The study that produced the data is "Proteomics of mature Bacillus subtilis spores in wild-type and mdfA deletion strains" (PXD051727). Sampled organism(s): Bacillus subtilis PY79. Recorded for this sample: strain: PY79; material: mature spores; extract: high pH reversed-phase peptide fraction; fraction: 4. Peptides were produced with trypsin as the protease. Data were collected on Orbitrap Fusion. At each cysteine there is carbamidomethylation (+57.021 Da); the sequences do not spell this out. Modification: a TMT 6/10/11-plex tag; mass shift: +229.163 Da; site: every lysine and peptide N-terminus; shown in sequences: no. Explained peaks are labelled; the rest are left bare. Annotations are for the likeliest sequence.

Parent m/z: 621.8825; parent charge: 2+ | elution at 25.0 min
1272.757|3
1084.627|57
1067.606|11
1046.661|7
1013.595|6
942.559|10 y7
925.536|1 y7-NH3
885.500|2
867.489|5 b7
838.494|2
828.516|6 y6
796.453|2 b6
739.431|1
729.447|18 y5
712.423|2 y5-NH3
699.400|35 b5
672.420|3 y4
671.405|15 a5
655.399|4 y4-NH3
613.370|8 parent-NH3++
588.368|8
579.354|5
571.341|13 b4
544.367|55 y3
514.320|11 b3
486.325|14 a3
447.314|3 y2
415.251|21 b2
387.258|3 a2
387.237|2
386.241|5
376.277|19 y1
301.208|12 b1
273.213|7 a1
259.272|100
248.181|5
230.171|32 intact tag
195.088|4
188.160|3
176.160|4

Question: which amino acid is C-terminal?
K, lysine.

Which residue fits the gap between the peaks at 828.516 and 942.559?
A difference of 114.043 is observed; it matches asparagine (N), residue mass 114.043.

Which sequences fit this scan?
ANVGQPAK
How sure: near certain
Alternatives: none found